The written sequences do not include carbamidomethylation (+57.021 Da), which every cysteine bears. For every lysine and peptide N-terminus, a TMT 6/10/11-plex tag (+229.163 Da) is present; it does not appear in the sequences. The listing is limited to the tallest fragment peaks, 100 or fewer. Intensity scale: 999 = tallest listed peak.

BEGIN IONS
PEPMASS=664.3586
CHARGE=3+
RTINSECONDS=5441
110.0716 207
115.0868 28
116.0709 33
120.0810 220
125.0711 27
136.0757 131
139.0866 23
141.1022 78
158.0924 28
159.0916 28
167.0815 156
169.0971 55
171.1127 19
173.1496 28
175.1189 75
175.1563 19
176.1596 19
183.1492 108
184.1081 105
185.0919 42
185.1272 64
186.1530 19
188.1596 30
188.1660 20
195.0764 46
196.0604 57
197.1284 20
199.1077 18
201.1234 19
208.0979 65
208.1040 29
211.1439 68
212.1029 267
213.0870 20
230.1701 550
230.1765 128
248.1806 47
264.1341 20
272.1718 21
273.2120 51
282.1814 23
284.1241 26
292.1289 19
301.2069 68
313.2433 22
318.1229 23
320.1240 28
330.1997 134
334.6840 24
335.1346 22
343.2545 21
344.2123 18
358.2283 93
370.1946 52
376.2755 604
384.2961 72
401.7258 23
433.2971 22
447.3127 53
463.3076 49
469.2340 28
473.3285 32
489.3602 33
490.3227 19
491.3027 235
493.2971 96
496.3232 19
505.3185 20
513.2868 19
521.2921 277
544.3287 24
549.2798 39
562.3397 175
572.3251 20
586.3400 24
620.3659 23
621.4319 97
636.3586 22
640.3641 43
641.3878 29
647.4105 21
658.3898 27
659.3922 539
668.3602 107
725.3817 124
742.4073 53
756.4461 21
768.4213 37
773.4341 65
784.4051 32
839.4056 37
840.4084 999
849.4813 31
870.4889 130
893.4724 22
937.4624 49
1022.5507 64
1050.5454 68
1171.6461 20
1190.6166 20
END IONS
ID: AGYFGDPLAPNPADK
Estimated confidence: 99%
Modifications: only the fixed ones
Theoretical neutral mass: 1990.0566 Da
Precursor mass error: -1.3 ppm
Bonds covered: 14 of 14
From protein: Laminin subunit gamma-2 (LAMC2, Q13753)
Location: 555-569
Species: Homo sapiens
Observed mass: 1990.054 Da
Peaks accounted for: 840.4084 -> b6; 376.2755 -> y1; 230.1701 -> whole tag; 659.3922 -> y4; 521.2921 -> b3; 212.1029 -> internal-PN; 491.3027 -> y2; 120.0810 -> Imm-F; 562.3397 -> y3; 330.1997 -> y4^2+; 136.0757 -> Imm-Y; 870.4889 -> y6; 725.3817 -> b5; 183.1492 -> internal-PL-CO; 668.3602 -> b4; 184.1081 -> internal-PN-CO; 493.2971 -> a3; 358.2283 -> b2; 141.1022 -> internal-AP-CO; 211.1439 -> internal-PL; 301.2069 -> b1; 1050.5454 -> b8; 773.4341 -> y5; 1022.5507 -> a8; 185.1272 -> internal-LA; 169.0971 -> internal-AP; 273.2120 -> a1; 937.4624 -> b7; 640.3641 -> a4; 185.0919 -> internal-DP-CO; 641.3878 -> y4-H2O; 320.1240 -> internal-FGD; 284.1241 -> internal-PAD; 544.3287 -> y3-H2O; 282.1814 -> internal-PLA; 213.0870 -> internal-DP

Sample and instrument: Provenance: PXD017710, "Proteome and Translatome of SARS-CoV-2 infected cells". The biological source of the sample is Homo sapiens. Sample details: run type: fraction series; material: cells; fraction: 4. Proteins were cut into peptides with trypsin. The instrument in this experiment was Q Exactive HF; ions were fragmented by HCD.